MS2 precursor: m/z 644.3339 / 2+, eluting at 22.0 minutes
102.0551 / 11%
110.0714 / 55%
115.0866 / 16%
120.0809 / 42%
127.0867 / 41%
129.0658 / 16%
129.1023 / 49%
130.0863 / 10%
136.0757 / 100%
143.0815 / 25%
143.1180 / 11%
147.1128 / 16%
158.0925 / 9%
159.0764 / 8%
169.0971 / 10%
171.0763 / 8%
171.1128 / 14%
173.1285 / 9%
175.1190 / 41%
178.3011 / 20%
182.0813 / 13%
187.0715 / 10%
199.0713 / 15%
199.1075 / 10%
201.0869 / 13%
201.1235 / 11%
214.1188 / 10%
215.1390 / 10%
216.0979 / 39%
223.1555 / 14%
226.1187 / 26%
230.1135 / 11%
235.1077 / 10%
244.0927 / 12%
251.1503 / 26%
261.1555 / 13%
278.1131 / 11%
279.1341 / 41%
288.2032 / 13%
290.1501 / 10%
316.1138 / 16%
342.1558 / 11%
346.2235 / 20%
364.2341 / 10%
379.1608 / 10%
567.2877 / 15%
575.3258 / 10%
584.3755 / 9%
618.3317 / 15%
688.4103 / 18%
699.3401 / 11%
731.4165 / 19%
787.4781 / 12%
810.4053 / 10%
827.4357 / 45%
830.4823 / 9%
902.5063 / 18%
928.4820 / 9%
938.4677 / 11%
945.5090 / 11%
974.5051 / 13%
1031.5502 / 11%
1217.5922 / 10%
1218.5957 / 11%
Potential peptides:
  AAAEDVINK[+43.0058]ASR - possible, 40%
Identified fragments:
102.0551 / 11% Imm-E
110.0714 / 55% unassigned
115.0866 / 16% a2
120.0809 / 42% unassigned
127.0867 / 41% unassigned
129.0658 / 16% unassigned
129.1023 / 49% unassigned
130.0863 / 10% unassigned
136.0757 / 100% unassigned
143.0815 / 25% b2
143.1180 / 11% unassigned
147.1128 / 16% unassigned
158.0925 / 9% y1-NH3
159.0764 / 8% unassigned
169.0971 / 10% unassigned
171.0763 / 8% unassigned
171.1128 / 14% unassigned
173.1285 / 9% unassigned
175.1190 / 41% y1
178.3011 / 20% unassigned
182.0813 / 13% unassigned
187.0715 / 10% unassigned
199.0713 / 15% unassigned
199.1075 / 10% unassigned
201.0869 / 13% unassigned
201.1235 / 11% unassigned
214.1188 / 10% b3
215.1390 / 10% unassigned
216.0979 / 39% unassigned
223.1555 / 14% unassigned
226.1187 / 26% unassigned
230.1135 / 11% unassigned
235.1077 / 10% unassigned
244.0927 / 12% unassigned
251.1503 / 26% unassigned
261.1555 / 13% unassigned
278.1131 / 11% unassigned
279.1341 / 41% unassigned
288.2032 / 13% unassigned
290.1501 / 10% unassigned
316.1138 / 16% unassigned
342.1558 / 11% unassigned
346.2235 / 20% unassigned
364.2341 / 10% unassigned
379.1608 / 10% unassigned
567.2877 / 15% unassigned
575.3258 / 10% unassigned
584.3755 / 9% unassigned
618.3317 / 15% y5
688.4103 / 18% unassigned
699.3401 / 11% unassigned
731.4165 / 19% y6
787.4781 / 12% unassigned
810.4053 / 10% unassigned
827.4357 / 45% unassigned
830.4823 / 9% y7
902.5063 / 18% unassigned
928.4820 / 9% y8-NH3
938.4677 / 11% unassigned
945.5090 / 11% y8
974.5051 / 13% unassigned
1031.5502 / 11% unassigned
1217.5922 / 10% unassigned
1218.5957 / 11% unassigned

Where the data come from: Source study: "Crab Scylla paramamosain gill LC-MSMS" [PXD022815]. Source species: Scylla paramamosain. Digested with trypsin. These are HCD spectra acquired on Orbitrap Fusion Lumos.